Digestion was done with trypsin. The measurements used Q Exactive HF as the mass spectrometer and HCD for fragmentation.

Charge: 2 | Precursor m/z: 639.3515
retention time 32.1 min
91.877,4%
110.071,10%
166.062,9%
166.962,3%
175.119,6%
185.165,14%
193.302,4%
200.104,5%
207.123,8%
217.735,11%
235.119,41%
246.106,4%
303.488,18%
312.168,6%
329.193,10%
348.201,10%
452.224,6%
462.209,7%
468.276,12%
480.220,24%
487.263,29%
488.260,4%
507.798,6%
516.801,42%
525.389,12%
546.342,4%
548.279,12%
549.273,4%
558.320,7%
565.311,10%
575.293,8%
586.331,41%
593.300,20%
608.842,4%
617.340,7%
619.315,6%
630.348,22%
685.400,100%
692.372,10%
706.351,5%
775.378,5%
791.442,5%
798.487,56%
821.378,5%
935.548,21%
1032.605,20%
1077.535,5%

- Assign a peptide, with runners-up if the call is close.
    SGTPHIVVGTPGR [0.99]

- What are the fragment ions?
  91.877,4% ?
110.071,10% imm(H)
166.062,9% ?
166.962,3% ?
175.119,6% y1
185.165,14% ?
193.302,4% ?
200.104,5% ?
207.123,8% int(PH-CO)
217.735,11% ?
235.119,41% int(PH)
246.106,4% b3
303.488,18% ?
312.168,6% y3-NH3
329.193,10% y3
348.201,10% int(PHI)
452.224,6% a5
462.209,7% b5-H2O
468.276,12% y9^2+
480.220,24% b5
487.263,29% y5
488.260,4% ?
507.798,6% y10-H2O^2+
516.801,42% y10^2+
525.389,12% ?
546.342,4% int(PHIVV)
548.279,12% ?
549.273,4% ?
558.320,7% y11-H2O^2+
565.311,10% a6
575.293,8% b6-H2O
586.331,41% y6
593.300,20% b6
608.842,4% ?
617.340,7% ?
619.315,6% ?
630.348,22% p-H2O^2+
685.400,100% y7
692.372,10% b7
706.351,5% ?
775.378,5% ?
791.442,5% b8
798.487,56% y8
821.378,5% ?
935.548,21% y9
1032.605,20% y10
1077.535,5% ?

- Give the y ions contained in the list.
  y1, y3, y5, y6, y7, y8, y9 and y10.

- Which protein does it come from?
  ATP-dependent RNA helicase WM6 (Hel25E, Q27268), residues 160 to 172 (other genes whose proteins hold it: 1).

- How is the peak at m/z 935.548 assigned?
  m/z 935.548 represents y9, namely the last 9 residues (HIVVGTPGR), charge 1+.